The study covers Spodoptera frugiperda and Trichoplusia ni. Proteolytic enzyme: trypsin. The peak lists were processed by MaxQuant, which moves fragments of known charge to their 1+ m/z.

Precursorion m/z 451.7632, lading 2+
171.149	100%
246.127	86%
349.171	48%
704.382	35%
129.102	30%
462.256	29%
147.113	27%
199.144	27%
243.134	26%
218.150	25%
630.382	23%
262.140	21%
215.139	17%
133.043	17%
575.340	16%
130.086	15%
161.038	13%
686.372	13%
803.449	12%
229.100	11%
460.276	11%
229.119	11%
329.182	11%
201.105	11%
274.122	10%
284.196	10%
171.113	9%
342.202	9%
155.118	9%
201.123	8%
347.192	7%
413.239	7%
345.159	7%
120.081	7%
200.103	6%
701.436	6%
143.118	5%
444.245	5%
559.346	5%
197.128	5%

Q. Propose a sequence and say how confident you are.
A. VVELISKD
Probability: 99%

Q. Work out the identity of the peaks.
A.
y2+	262.140
y3+	349.171
y4+	462.256
y5+	575.340
y6+	704.382
y7+	803.449
b2+	199.144
y4-H2O+	444.245
y6-H2O+	686.372
a2+	171.149
internal IS	201.123
internal EL-CO	215.139
internal VE	229.119
internal EL	243.134
internal VEL	342.202

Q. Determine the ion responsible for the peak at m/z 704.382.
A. m/z 704.382 represents y6+, namely the last 6 residues (ELISKD), charge 1+.

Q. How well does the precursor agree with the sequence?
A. The error is -0.2 ppm, given a calculated m/z of 451.7633.

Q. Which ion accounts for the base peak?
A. The peak at m/z 171.149 is a2+: the first 2 residues (VV), charge 1+, minus CO.

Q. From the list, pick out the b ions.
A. b2.